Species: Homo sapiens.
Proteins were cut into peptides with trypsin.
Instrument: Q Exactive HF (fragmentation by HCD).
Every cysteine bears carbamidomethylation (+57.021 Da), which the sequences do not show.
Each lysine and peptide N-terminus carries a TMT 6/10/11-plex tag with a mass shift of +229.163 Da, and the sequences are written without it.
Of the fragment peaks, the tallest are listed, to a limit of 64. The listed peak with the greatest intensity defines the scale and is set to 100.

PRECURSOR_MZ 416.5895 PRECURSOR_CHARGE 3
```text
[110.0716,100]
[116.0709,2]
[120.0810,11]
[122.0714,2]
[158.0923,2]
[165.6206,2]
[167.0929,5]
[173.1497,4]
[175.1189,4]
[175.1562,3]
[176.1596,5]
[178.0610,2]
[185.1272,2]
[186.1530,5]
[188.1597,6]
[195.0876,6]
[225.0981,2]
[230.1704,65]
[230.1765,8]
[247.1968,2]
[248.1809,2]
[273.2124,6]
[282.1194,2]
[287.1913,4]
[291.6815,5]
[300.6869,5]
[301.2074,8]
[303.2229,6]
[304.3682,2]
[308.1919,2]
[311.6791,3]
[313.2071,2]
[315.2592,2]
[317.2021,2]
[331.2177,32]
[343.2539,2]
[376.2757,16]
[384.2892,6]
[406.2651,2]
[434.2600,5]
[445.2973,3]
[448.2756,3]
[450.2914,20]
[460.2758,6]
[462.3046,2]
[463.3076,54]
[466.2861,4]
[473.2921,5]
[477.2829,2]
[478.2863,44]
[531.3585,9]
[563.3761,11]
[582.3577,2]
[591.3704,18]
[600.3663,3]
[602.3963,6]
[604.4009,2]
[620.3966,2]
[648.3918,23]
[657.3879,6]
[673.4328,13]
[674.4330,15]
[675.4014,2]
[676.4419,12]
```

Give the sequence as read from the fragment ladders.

Since the precursor at m/z 416.5895 has charge 3+, its neutral mass is 1246.747 Da.

y ions read from the C-terminal end; the starting point is water plus a proton (19.018):
y1 376.2757: +357.2579 = K(+229.16)
y2 463.3076: +87.0319 = S
y3 600.3663: +137.0587 = H
y4 657.3879: +57.0216 = G
The gap from the last y ion to the whole peptide (MH+) is 590.37, which corresponds to residues not identified by this step

Reading the b ions from the N-terminus, with a proton (1.007) as the start:
b1 331.2177: +330.2104 = T with the terminal +229.16
b2 478.2863: +147.0686 = F
b3 591.3704: +113.0841 = L/I
b4 648.3918: +57.0214 = G
Step from the last b ion to MH+ less water: 581.35 = residues not identified by this step

With a calculated mass of 1246.744 Da, TFIGHSK is the matched peptide. The steps do not tell L from I, so the letters chosen there are not shown by the ladders.

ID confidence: very strong
Assigned peaks: 376.2757 y1, 463.3076 y2, 600.3663 y3, 300.6869 y3++, 657.3879 y4, 331.2177 b1, 478.2863 b2, 591.3704 b3, 648.3918 b4, 445.2973 y2-H2O, 582.3577 y3-H2O, 291.6815 y3-H2O++, 460.2758 b2-H2O, 303.2229 a1, 450.2914 a2, 563.3761 a3, 620.3966 a4, 167.0929 internal GH-CO, 195.0876 internal GH, 225.0981 internal HS, 282.1194 internal GHS, 110.0716 imm(H), 120.0810 imm(F), 230.1704 tag ion